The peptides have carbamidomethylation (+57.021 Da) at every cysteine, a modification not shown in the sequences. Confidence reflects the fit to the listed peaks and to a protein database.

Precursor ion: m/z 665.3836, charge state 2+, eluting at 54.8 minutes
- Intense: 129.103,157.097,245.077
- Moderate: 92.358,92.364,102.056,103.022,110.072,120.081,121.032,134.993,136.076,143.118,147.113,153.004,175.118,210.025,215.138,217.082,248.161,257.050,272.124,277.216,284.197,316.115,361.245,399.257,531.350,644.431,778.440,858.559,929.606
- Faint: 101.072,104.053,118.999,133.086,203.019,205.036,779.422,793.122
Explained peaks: [(129.103, "a2"), (157.097, "b2"), (245.077, "DE internal"), (858.559, "y8"), (217.082, "DE-CO internal"), (248.161, "y2"), (644.431, "y6"), (272.124, "b3"), (361.245, "y3"), (399.257, "ATII internal"), (215.138, "TI internal"), (531.350, "y5"), (316.115, "DEA internal"), (929.606, "y9"), (102.056, "Imm-E"), (284.197, "IAV internal"), (147.113, "y1")]
Proposed sequence: GVDEATIIAVLTK (prob. 0.99)
Elemental formula: C59H104N14O20
Calculated monoisotopic mass: 1328.7551 Da
Share of listed intensity explained: 59%
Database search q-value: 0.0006
Species: Salmo salar
Observed mass: 1328.753 Da

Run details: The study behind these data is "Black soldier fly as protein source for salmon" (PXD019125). Sample origin: Salmo salar. Conditions of this sample: material: skin mucus; time: 7 weeks of feeding. The peptides come from proteins digested with trypsin. Peptides were fragmented with HCD and the spectra were recorded on Q Exactive.